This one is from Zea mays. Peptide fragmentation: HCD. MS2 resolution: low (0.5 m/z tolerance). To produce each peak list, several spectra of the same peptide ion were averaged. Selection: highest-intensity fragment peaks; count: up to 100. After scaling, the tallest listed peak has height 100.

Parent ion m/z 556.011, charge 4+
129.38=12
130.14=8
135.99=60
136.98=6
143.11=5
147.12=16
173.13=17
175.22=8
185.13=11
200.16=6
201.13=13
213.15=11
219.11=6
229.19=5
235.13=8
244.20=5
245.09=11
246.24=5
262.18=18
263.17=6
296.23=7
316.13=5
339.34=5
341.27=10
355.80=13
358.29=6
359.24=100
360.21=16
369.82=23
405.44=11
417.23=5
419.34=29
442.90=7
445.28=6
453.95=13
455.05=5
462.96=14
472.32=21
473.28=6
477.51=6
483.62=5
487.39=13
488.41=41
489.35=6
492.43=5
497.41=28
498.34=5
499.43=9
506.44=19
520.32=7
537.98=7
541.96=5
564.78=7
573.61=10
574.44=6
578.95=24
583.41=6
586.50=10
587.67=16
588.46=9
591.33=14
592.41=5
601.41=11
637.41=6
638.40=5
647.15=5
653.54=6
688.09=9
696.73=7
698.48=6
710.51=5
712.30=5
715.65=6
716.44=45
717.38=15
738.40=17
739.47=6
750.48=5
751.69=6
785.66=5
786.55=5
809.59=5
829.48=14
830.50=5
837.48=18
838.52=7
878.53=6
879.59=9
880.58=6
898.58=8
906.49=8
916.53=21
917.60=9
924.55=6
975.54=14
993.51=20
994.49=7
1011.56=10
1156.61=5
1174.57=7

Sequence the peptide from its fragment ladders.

The precursor has m/z 556.011 and charge 4+, which gives a neutral mass of 2220.015 Da.

With water plus a proton (19.018) as the starting point, the y ladder from the C-terminus reads:
y1 147.12: +128.10 = K/Q
y2 262.18: +115.06 = D
y3 359.24: +97.06 = P
y4 472.32: +113.08 = L/I
y5 601.41: +129.09 = E
y6 716.44: +115.03 = D
y7 829.48: +113.04 = L/I
y8 916.53: +87.05 = S
Subtract the last y ion from the whole peptide (MH+): 1304.49 = residues not identified by this step

Stepping through the b ions from the N-terminus, beginning from a proton (1.007):
b? 296.23: +295.22 = residues not identified by this step
b? 520.32: +224.09 = tentatively H + S, order unknown
b? 591.33: +71.01 = A
b? 738.40: +147.07 = F
b? 837.48: +99.08 = V
b? 924.55: +87.07 = S
b? 1011.56: +87.01 = S
b? 1174.57: +163.01 = Y

The complement of y 916.53 lies 130.93 from b 1174.57: M

Partial sequence: <295.22><224.09>AFVSSYMSLDELPD(K/Q). Each L may be isoleucine.

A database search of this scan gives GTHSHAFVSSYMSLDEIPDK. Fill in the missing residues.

295.22 = GTH (calculated 295.128)
224.09 = SH (calculated 224.091)
Whole peptide: calculated 2220.016 Da, measured 2220.015.

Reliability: 0.99
Annotation: 359.24 = y_3, 135.99 = imm Y, 716.44 = y_6, 419.34 = b_8++, 497.41 = b_10-H2O++, 578.95 = b_11-H2O++, 369.82 = b_7++, 916.53 = y_8, 472.32 = y_4, 993.51 = b_10-H2O, 506.44 = b_10++, 837.48 = b_8, 262.18 = y_2, 738.40 = b_7, 147.12 = y_1, 360.21 = y_3 isotope, 587.67 = b_11++, 717.38 = y_6 isotope, 591.33 = b_6, 462.96 = b_9++, 829.48 = y_7, 601.41 = y_5, 1011.56 = b_10, 341.27 = y_3-H2O, 688.09 = b_13-H2O++, 917.60 = y_8 isotope, 898.58 = y_8-H2O, 906.49 = b_9-H2O, 1174.57 = b_11, 296.23 = b_3, 994.49 = b_10-H2O isotope, 520.32 = b_5, 838.52 = b_8 isotope, 583.41 = y_5-H2O, 924.55 = b_9, 473.28 = y_4 isotope, 739.47 = b_7 isotope, 698.48 = y_6-H2O, 592.41 = b_6 isotope, 244.20 = y_2-H2O, 1156.61 = b_11-H2O, 830.50 = y_7 isotope